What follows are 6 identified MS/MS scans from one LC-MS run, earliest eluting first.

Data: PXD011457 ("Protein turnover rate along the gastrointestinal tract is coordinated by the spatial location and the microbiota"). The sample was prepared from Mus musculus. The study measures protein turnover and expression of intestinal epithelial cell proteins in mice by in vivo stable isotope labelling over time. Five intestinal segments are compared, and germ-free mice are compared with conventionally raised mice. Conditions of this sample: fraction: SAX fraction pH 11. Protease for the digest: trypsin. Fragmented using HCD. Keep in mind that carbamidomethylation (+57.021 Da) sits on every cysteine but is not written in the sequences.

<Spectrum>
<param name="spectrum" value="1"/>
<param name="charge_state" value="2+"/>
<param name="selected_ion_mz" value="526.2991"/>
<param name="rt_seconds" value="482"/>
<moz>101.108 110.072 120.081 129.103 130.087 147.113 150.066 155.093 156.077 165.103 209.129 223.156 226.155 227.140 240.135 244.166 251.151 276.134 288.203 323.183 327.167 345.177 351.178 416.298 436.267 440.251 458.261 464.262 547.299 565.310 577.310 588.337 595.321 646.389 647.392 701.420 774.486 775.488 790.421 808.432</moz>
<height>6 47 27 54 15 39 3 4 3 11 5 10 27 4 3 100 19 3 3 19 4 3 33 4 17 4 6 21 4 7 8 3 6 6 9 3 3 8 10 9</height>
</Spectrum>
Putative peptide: GGVHLTKDPK
Match confidence: 0.99
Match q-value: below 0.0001
Fragment matches:
y2	244.17
y1-H2O	129.10
immonium H	110.07
y1	147.11
b4	351.18
y2-H2O	226.16
b5	464.26
a4	323.18
int HL	251.15
a5	436.27
y1-NH3	130.09
b8-H2O	790.42
int HL-CO	223.16
b8	808.43
b6	565.31
int LTKD	458.26
immonium K	101.11
b6-H2O	547.30
int TKD-H2O	327.17
y2-NH3	227.14
y6	701.42
int TKD	345.18
y5	588.34

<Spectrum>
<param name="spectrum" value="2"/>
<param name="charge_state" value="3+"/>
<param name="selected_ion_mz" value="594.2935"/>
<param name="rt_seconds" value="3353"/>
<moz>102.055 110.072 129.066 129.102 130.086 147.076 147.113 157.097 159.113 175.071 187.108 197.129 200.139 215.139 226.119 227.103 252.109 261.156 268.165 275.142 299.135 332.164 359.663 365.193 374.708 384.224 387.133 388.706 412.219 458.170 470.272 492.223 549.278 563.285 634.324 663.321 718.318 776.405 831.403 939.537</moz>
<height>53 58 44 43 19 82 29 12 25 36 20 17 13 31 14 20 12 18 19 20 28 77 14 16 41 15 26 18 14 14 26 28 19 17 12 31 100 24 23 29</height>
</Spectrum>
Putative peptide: SSPSNIHNILPECANK
Match confidence: 0.90
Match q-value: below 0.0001
Fragment matches:
y6	718.32
a2	147.08
immonium H	110.07
immonium E	102.06
y1-H2O	129.10
b2	175.07
int PSNIHN	663.32
y1	147.11
y4	492.22
int PSN	299.14
int PEC	387.13
y7	831.40
y1-NH3	130.09
int PSNIH	549.28
y2	261.16
int NIH	365.19
int PSNI	412.22
int PECA	458.17
y6²⁺	359.66

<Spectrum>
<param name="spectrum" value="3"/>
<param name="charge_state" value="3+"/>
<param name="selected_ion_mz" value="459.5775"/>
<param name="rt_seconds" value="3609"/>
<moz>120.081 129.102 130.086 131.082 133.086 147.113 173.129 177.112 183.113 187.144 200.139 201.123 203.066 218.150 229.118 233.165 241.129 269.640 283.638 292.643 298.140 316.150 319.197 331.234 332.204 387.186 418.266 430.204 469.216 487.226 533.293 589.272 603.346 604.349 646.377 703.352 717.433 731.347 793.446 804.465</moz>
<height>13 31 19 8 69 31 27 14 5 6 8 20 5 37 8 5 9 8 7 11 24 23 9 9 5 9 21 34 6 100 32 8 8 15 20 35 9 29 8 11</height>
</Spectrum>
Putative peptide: TRGDGPFIDSLAK
Match confidence: 0.99
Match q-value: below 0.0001
Fragment matches:
b5	487.23
y2	218.15
a7	703.35
b4	430.20
y5	533.29
y1	147.11
y1-H2O	129.10
b7	731.35
int IDS-H2O	298.14
int IDS	316.15
y4	418.27
y6	646.38
y2-NH3	201.12
y1-NH3	130.09
immonium F	120.08
b6²⁺	292.64
b2-NH3	241.13
y3	331.23
int DSLA	387.19
y2-H2O	200.14
int ID	229.12
y7	793.45
b6-H2O²⁺	283.64
b5-H2O	469.22
int DS	203.07

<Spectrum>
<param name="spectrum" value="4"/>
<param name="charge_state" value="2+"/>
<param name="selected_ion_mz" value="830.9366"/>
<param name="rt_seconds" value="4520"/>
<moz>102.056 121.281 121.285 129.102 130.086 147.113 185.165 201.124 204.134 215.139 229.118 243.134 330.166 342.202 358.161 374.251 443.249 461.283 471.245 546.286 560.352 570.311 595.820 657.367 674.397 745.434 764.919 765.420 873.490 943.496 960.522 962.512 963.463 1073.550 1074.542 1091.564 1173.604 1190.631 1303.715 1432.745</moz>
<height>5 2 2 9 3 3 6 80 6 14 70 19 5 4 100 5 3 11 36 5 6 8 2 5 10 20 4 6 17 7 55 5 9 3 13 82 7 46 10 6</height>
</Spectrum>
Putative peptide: DIELVMSQANVSRAK
Match confidence: 0.99
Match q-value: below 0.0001
Fragment matches:
b3	358.16
y10	1091.56
a2	201.12
b2	229.12
y9	960.52
y11	1190.63
b4	471.25
y7	745.43
int IE	243.13
y8	873.49
int IE-CO	215.14
y10-NH3	1074.54
y4	461.28
y12	1303.72
y6	674.40
y1-H2O	129.10
b5	570.31
y9-NH3	943.50
y11-NH3	1173.60
y5	560.35
y14-NH3²⁺ 13C	765.42
immonium E	102.06
y3	374.25
y10²⁺	546.29
y6-NH3	657.37
a3	330.17
int ELV	342.20
y14-NH3²⁺	764.92
y1-NH3	130.09
y10-H2O	1073.55
a4	443.25
y1	147.11
y11²⁺	595.82

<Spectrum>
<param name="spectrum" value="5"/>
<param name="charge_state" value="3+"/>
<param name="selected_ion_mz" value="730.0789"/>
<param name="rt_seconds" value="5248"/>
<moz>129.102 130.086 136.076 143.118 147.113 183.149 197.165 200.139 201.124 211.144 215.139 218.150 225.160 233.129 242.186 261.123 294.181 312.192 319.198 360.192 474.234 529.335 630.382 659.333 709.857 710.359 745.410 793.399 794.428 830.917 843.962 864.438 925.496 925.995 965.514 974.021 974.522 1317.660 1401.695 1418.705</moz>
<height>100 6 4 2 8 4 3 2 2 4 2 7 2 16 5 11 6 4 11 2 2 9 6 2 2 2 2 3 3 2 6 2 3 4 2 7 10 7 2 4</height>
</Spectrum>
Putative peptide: LKPYVNYRAPAGIDTPLTAK
Match confidence: 0.99
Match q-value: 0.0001
Fragment matches:
y1-H2O	129.10
y3	319.20
y18²⁺ 13C	974.52
y5	529.34
y1	147.11
y18²⁺	974.02
y2	218.15
int TPL-H2O	294.18
y16²⁺	843.96
y1-NH3	130.09
y6	630.38
b2	242.19
int TPL	312.19
y17²⁺ 13C	926.00
immonium Y	136.08
y15²⁺	794.43
y17²⁺	925.50
int PYVNYR	793.40
y2-NH3	201.12
int PYV	360.19
y2-H2O	200.14
y7	745.41
y18-NH3²⁺	965.51
b2-NH3	225.16
int PYVN	474.23

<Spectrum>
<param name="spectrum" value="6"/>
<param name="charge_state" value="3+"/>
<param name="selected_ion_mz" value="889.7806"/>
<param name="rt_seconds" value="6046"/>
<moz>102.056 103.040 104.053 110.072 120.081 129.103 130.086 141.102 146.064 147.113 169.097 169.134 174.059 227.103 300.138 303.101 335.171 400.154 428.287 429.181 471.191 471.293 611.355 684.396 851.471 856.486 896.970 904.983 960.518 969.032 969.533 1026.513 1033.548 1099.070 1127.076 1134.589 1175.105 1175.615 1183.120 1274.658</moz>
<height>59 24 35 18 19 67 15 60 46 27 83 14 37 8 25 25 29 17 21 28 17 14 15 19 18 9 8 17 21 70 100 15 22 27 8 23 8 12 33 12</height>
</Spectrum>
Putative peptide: [Acetyl]-MEPAMEPETLEARINRATNPLNK
Match confidence: 0.90
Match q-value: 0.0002
Fragment matches:
y17²⁺ 13C	969.53
y17²⁺	969.03
y1-H2O	129.10
immonium E	102.06
a1	146.06
b1	174.06
immonium M	104.05
y21²⁺	1183.12
int EPAM	429.18
y19²⁺	1099.07
y1	147.11
int PAM	300.14
b2	303.10
y20²⁺	1134.59
y18²⁺	1033.55
y17-NH3²⁺	960.52
y12²⁺	684.40
b3	400.15
b4	471.19
y1-NH3	130.09
y4	471.29